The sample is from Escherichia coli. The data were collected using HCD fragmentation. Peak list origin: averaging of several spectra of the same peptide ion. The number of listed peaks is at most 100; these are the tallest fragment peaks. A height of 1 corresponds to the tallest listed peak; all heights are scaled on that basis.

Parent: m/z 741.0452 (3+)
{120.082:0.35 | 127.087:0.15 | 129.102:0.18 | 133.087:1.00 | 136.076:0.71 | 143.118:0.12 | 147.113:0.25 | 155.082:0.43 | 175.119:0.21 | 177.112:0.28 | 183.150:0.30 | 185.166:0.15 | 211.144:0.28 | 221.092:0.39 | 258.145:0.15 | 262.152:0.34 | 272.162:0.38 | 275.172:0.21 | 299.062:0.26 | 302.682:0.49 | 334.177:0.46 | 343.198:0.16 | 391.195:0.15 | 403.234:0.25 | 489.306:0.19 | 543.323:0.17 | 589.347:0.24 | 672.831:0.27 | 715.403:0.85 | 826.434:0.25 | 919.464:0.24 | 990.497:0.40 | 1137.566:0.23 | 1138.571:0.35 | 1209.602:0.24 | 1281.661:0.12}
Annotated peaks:
mz,ion
129.102,y1-H2O
136.076,Y immonium
147.113,y1
221.092,b2
258.145,y2-NH3
275.172,y2
334.177,b3
343.198,int TLQ
489.306,y4
672.831,y11++
715.403,y6
826.434,y7-NH3
990.497,y8
Best hit: YGIIGPIYPQEM(ox)QPETLQK, very likely, 90%
PTMs: oxidation on M12 | Molecular formula: C101H157N23O31S | Calculated monoisotopic mass: 2220.1137 Da | Bond coverage: 8 of 18 | Stretches of unproven order: Y1-G2, I4-Y8, P9-E11, M12-Q13, P14-E15, T16-L17